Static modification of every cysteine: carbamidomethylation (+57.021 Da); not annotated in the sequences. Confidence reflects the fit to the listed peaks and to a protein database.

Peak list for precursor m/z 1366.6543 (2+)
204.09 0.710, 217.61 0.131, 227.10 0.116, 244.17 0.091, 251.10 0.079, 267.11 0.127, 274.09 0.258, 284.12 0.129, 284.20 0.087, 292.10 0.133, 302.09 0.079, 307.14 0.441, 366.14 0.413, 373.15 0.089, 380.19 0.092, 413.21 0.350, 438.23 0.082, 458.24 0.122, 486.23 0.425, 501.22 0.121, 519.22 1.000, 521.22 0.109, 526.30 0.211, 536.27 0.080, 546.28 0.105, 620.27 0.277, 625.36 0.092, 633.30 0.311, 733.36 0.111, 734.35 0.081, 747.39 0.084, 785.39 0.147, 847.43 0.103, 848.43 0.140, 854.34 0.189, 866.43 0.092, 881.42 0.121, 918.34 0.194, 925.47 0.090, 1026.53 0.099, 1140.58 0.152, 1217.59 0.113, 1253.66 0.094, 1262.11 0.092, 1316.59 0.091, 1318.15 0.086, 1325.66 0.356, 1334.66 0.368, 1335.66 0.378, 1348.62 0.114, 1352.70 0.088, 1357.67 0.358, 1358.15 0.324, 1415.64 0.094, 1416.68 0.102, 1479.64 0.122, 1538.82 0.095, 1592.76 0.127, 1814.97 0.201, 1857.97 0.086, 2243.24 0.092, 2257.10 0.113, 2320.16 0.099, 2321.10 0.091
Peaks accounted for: [(413.21, "y3"), (526.30, "y4"), (625.36, "y5"), (785.39, "y6"), (1026.53, "y8"), (1140.58, "y9"), (1253.66, "y10"), (1538.82, "y13"), (1814.97, "y15"), (918.34, "b7"), (1479.64, "b12"), (1592.76, "b13"), (854.34, "b7-CH4SO"), (1316.59, "b11-CH4SO"), (1334.66, "p-CH4SO²⁺"), (1357.67, "p-H2O²⁺"), (1358.15, "p-NH3²⁺"), (380.19, "int(LHE)"), (521.22, "int(EDYL)")]
Leading candidate: [Acetyl]-RM[Oxidation]PCAEDYLSVVLNQLCVLHEK 0.35 or other 0.65
Observed mass: 2731.294 Da

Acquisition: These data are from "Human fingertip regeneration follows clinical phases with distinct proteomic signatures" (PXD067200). Organism of origin: Homo sapiens. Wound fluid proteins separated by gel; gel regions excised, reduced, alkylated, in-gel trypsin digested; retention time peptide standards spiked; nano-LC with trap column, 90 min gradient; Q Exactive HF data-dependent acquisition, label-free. The sample: material: wound fluid; clinical group: fingertip amputation wound; treatment: silicone finger cap. The proteins were cleaved with trypsin. The peptides were measured on Q Exactive HF.